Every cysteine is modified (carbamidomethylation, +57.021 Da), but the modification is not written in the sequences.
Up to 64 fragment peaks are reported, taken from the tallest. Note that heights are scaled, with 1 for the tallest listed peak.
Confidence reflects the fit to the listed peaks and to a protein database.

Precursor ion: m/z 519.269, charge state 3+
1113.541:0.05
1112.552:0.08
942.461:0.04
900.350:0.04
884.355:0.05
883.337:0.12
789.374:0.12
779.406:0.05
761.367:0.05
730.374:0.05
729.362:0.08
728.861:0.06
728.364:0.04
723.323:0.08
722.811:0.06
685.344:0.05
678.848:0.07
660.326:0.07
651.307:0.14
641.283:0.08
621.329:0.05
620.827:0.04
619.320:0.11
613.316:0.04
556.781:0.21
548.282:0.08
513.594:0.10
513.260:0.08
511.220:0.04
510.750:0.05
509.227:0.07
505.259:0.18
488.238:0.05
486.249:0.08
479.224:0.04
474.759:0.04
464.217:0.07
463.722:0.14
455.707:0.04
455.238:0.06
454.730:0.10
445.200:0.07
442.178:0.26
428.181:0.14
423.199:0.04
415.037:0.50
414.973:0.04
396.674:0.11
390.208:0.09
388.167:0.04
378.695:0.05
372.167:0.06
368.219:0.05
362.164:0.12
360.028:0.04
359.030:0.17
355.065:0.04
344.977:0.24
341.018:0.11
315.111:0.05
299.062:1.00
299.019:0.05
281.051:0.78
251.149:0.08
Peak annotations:
378.695	y6²⁺
513.260	prec-H2O³⁺
513.594	prec-NH3³⁺
548.282	y4
556.781	y10²⁺
619.320	y5
620.827	y11²⁺
621.329	y11²⁺+i
685.344	y12²⁺
728.861	y13²⁺
729.362	y13²⁺+i
1112.552	y10
Interpretation: VSEKPTSAHAMIER
P(correct): 90%
Modifications: none
Theoretical neutral mass: 1554.7824 Da
Explained intensity: 14%
Backbone bonds with an ion: 7 of 13
Protein match: exoribonuclease II (MXAN_0024, Q1DGB6)
Protein's organism: Myxococcus xanthus
Specificity: one end was not made by the enzyme
Order taken from the database: P5-A8, M11-R14

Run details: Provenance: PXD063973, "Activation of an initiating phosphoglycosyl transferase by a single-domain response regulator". Sample origin: Myxococcus xanthus DK 1622. Cells grown exponentially in 1% CTT broth; whole-cell SLS lysis, trypsin digest and DIA, or biotin labelling, streptavidin pull-down and on-bead digest with DDA; nanoLC C18, Orbitrap Exploris 480, HCD. Recorded for this sample: strain: DK1622 background; material: cells. enzyme=trypsin. Which instrument and fragmentation? Orbitrap Exploris 480 and HCD.